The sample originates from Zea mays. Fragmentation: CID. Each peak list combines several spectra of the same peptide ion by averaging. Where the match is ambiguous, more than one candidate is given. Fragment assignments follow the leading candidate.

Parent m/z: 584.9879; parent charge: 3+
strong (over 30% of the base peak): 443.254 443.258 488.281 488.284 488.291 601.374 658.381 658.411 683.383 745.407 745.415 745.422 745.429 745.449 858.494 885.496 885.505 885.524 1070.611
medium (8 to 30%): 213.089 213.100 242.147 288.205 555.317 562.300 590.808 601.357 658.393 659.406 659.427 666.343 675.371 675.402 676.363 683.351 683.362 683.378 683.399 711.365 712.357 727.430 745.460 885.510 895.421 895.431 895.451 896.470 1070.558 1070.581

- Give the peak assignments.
  242.15: internal-GIA, 288.21: y2, 488.28: y4, 555.32: b5, 601.37: y5, 658.39: y6, 659.41: y6 isotope, 666.34: b6-17, 683.38: b6, 745.42: y7, 858.49: y8, 895.45: b8, 1070.58: y10

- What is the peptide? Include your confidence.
  1. AILQEQPDISGIAELR: secure

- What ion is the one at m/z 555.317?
  The peak at m/z 555.317 is b5: the first 5 residues (AILQE), charge 1+.

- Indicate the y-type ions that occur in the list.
  y2, y4, y5, y6, y7, y8 and y10.